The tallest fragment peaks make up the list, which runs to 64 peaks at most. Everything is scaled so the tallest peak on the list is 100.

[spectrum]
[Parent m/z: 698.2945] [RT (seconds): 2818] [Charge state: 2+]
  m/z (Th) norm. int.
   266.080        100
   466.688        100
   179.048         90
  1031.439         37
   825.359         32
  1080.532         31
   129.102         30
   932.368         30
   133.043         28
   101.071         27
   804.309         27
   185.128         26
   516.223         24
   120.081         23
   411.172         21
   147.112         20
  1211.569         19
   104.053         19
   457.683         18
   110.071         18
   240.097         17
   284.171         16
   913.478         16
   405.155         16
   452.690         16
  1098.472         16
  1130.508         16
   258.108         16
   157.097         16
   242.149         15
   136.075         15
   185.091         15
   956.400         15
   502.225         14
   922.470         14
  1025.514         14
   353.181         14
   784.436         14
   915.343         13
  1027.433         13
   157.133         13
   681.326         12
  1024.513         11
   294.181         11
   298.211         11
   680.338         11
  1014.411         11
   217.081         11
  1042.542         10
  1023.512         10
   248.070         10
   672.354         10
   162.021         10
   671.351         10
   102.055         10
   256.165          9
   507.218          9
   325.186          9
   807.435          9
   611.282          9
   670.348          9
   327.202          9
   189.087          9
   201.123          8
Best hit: C(+57.02)PFFDHQVVSC(+57.02) (almost certain)
Modifications: carbamidomethylation on C1 and carbamidomethylation on C11 | Chemical formula: C61H86N16O18S2 | Theoretical neutral mass: 1394.5747 Da | Error: -0.2 ppm | Explained intensity: 48% | Bond coverage: 6 of 10 | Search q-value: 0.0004 | Cleavage: one end was not made by the enzyme
Ion assignments: imm(Q) 101.071, imm(H) 110.071, imm(F) 120.081, a1 133.043, y1 179.048, y2-H2O 248.070, y2 266.080, internal QVV 327.202, b3 405.155, b7-H2O++ 457.683, b7++ 466.688, b8-H2O++ 507.218, b8++ 516.223, b6 804.309, b7-NH3 915.343, b7 932.368, b8-NH3 1014.411, b8 1031.439, b9 1130.508

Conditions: Sample: Actinia fragacea. Sample details: material: nematocysts; extract: SDT buffer protein extract, trypsin digest. The proteins had been digested by trypsin. What were the spectra measured on? Q Exactive HF.